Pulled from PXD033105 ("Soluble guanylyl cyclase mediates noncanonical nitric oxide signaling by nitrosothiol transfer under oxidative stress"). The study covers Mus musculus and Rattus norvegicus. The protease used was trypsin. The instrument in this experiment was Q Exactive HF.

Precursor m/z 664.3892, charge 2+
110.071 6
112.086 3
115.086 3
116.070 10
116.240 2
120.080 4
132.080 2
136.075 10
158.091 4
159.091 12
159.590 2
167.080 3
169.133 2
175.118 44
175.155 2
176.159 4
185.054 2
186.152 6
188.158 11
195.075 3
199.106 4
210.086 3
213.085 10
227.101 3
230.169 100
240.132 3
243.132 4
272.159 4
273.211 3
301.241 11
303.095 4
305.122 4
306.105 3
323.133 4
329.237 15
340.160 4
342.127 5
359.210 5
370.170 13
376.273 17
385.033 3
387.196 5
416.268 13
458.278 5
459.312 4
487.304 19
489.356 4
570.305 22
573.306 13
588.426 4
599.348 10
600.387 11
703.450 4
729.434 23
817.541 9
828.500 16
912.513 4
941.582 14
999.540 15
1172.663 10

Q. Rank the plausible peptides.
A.
* (tmt)-VSALEVLPDR 99%

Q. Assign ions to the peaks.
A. 112.086 [R-NH3 immonium]; 158.091 [y1-NH3]; 175.118 [y1]; 230.169 [intact tag]; 272.159 [int SAL]; 301.241 [a1]; 329.237 [b1]; 370.170 [y3-NH3]; 387.196 [y3]; 416.268 [b2]; 459.312 [a3]; 487.304 [b3]; 599.348 [y5]; 600.387 [b4]; 729.434 [b5]; 828.500 [b6]; 912.513 [y8]; 941.582 [b7]; 999.540 [y9]

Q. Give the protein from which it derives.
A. Spindlin-1 (Spin1, Q61142, Mus musculus), residues 108 to 117; the same sequence is also encoded elsewhere (other genes: 3).